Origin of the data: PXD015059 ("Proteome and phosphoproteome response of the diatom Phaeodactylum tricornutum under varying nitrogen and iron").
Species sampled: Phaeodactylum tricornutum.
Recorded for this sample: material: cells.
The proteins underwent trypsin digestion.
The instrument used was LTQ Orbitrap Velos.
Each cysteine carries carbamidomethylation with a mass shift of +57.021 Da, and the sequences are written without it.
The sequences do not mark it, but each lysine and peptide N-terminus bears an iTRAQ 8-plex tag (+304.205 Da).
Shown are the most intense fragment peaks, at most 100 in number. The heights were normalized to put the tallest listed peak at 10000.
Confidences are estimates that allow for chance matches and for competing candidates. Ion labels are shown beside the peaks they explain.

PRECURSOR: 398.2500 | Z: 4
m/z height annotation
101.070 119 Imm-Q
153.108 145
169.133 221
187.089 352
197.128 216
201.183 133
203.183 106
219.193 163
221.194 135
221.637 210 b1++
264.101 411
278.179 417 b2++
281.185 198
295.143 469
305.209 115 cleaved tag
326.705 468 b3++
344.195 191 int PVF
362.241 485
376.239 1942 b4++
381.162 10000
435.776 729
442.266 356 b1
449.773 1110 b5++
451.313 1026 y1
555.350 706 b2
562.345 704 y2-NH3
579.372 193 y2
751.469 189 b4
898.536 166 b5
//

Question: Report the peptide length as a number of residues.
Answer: 8 residues in total.

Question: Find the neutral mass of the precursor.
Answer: Result 1588.971 Da; calc: (m/z − 1.00728) × 4.

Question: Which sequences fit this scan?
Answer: HLPVFLQK [90%]

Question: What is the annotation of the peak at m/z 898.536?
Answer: For m/z 898.536, the assignment is b5: the first 5 residues (HLPVF), charge 1+.